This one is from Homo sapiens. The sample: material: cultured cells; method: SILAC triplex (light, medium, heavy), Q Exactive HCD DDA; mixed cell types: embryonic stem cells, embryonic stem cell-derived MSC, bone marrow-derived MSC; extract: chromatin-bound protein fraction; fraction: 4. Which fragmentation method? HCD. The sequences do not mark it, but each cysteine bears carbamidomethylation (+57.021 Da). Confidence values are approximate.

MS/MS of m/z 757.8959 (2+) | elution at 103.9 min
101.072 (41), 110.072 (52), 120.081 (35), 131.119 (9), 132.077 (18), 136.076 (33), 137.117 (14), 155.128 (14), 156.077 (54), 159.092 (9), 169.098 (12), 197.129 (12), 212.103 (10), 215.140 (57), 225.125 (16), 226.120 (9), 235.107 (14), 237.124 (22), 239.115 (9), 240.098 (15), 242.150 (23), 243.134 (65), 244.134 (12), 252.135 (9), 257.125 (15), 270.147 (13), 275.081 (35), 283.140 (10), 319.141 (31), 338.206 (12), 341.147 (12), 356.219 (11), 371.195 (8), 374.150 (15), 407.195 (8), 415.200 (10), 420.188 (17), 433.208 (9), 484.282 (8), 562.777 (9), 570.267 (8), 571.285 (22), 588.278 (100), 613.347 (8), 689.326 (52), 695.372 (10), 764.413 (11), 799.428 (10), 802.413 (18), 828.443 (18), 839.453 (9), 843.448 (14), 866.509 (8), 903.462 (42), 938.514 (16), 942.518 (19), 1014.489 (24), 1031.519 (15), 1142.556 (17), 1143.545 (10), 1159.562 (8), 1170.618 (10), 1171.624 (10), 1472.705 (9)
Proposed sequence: ELIQQTITPATYH
Certainty: near certain
Modifications: none
Calculated mass: 1513.7777 Da
Cleavages seen: 10 of 12
Order not shown by the fragments: E1-L2, P9-A10
Peaks accounted for:
y(5) 588.278
b(2) 243.134
a(2) 215.140
y(1) 156.077
y(6) 689.326
imm(H) 110.072
y(8) 903.462
imm(Q) 101.072
imm(Y) 136.076
y(2) 319.141
y(9)-NH3 1014.489
int(IQ) 242.150
y(10)-H2O++ 571.285
y(7) 802.413
y(10)-NH3 1142.556
y(3) 420.188
b(2)-H2O 225.125
y(9) 1031.519
int(QQ) 257.125
int(TPA) 270.147
b(3)-H2O 338.206
int(PA) 169.098
b(3) 356.219
b(6)-H2O 695.372
int(PATY) 433.208
int(TPA-H2O) 252.135
int(TPAT) 371.195
y(5)-H2O 570.267
b(4) 484.282